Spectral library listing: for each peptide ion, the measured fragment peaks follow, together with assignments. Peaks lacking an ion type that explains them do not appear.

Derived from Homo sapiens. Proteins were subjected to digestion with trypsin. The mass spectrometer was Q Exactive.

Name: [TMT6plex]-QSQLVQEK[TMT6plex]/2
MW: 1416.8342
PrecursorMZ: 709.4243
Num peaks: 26
216.098 7 int SQ
230.170 100 cleaved tag
329.182 3 int SQL
330.233 25 a1
358.228 36 b1
376.276 35 y1
417.267 3 a2
445.261 17 b2
505.319 18 y2
545.326 8 a3
555.310 5 b3-H2O
573.319 33 b3
616.353 7 y3-NH3
633.376 31 y3
658.411 10 a4
686.405 38 b4
700.913 14 precursor-NH3²⁺
732.447 21 y4
757.480 6 a5
785.472 29 b5
845.526 11 y5
913.538 11 b6
973.596 6 y6
1042.577 9 b7
1043.605 3 y7-NH3
1060.615 18 y7
ID confidence: almost certain, 99%